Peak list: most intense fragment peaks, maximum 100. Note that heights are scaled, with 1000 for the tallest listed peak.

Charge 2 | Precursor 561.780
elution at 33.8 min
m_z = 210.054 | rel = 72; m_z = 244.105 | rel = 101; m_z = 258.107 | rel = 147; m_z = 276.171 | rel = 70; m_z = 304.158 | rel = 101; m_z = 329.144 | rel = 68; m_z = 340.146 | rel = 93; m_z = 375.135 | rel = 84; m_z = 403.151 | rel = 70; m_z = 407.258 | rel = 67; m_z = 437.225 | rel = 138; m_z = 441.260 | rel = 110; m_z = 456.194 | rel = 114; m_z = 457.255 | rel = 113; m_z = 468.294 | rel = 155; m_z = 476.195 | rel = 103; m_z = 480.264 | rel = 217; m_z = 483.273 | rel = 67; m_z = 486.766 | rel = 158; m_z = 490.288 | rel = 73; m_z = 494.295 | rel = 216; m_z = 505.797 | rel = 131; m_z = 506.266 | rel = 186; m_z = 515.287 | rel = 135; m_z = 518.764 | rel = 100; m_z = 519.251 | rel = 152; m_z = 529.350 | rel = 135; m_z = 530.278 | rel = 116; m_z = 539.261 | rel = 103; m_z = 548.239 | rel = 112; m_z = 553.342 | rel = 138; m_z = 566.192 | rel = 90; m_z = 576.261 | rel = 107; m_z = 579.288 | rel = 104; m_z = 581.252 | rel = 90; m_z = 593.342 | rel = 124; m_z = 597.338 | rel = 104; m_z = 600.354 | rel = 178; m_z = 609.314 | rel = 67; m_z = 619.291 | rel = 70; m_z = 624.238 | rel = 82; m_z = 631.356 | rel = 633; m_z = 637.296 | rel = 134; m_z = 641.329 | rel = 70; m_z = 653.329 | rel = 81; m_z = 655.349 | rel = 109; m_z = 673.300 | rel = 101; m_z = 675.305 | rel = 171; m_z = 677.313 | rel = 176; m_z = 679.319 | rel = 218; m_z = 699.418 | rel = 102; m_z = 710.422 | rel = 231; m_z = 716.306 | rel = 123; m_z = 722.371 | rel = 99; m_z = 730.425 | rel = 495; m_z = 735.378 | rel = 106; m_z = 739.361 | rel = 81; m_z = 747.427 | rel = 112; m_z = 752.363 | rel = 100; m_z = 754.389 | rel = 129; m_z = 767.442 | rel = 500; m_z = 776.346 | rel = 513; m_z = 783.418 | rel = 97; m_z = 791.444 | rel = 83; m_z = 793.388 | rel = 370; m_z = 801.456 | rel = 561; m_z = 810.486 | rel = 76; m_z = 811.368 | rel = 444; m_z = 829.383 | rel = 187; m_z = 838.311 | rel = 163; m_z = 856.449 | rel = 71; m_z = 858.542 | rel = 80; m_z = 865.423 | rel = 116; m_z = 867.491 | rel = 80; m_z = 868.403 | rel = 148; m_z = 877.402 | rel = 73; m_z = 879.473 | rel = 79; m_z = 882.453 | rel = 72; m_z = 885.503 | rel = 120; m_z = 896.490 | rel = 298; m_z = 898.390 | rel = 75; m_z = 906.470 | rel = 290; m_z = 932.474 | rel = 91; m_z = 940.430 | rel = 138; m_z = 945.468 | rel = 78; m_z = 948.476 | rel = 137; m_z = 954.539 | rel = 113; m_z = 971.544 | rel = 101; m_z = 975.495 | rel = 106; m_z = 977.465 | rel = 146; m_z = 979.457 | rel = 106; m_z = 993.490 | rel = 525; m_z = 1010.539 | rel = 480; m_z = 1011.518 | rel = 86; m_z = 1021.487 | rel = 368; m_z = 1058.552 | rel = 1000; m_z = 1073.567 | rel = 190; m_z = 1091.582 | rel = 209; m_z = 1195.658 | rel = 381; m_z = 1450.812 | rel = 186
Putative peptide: SSM(+15.99)AVHSLFK
P(correct): 99%
Other candidates: none
Monoisotopic mass: 1121.5539 Da | Intensity explained: 18% | Backbone bonds with an ion: 6 of 9 | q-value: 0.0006 | Protein: CD109 antigen (CD109, Q6YHK3) | Protein positions: 452-461 | Protein's organism: Homo sapiens | Precursor neutral mass: 1121.545 Da | Residues whose order the peaks leave open: S1-M3, F9-K10
Annotation: 631.356 (y5); 801.456 (y7); 730.425 (y6); 811.368 (b8-H2O); 494.295 (y4); 829.383 (b8); 258.107 (b3-CH4SO); 716.306 (b7); 375.135 (b4-H2O); 276.171 (y2-H2O); 329.144 (b4-CH4SO); 407.258 (y3)

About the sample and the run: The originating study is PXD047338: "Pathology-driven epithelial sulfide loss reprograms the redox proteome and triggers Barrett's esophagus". The material is from Homo sapiens. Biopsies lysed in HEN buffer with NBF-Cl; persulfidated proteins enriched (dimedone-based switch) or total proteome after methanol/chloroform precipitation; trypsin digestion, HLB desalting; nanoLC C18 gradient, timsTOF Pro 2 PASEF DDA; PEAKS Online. Recorded for this sample: material: esophageal biopsy. Digestion enzyme: trypsin. These spectra were measured on timsTOF Pro 2.